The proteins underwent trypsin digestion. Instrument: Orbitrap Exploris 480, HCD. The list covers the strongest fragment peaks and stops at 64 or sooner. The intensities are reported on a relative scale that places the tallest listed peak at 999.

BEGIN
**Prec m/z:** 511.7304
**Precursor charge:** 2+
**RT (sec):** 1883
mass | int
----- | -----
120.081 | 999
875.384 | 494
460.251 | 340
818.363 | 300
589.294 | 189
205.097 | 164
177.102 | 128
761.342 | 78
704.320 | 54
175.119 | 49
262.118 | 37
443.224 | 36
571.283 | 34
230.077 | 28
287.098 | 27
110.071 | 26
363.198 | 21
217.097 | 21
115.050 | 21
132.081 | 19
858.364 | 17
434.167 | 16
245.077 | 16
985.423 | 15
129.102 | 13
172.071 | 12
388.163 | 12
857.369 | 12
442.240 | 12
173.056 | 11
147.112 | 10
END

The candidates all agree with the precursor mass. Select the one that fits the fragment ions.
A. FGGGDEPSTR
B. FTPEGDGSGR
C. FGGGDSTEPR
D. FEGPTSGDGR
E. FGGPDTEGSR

Option: A; peptide: FGGGDEPSTR. Matched b and y ions per candidate: 11 for A, 2 for B, 9 for C, 2 for D and 6 for E.

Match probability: 99%
Assigned peaks:
ion	m/z
int(GG)	115.050
immonium F	120.081
int(GGG)	172.071
int(GD)	173.056
y1+	175.119
a2+	177.102
b2+	205.097
int(GGD)	230.077
int(DE)	245.077
b3+	262.118
int(GGGD)	287.098
y3+	363.198
b5+	434.167
y4-H2O+	442.240
y4-NH3+	443.224
y4+	460.251
y5-H2O+	571.283
y5+	589.294
y6+	704.320
y7+	761.342
y8+	818.363
y9-H2O+	857.369
y9-NH3+	858.364
y9+	875.384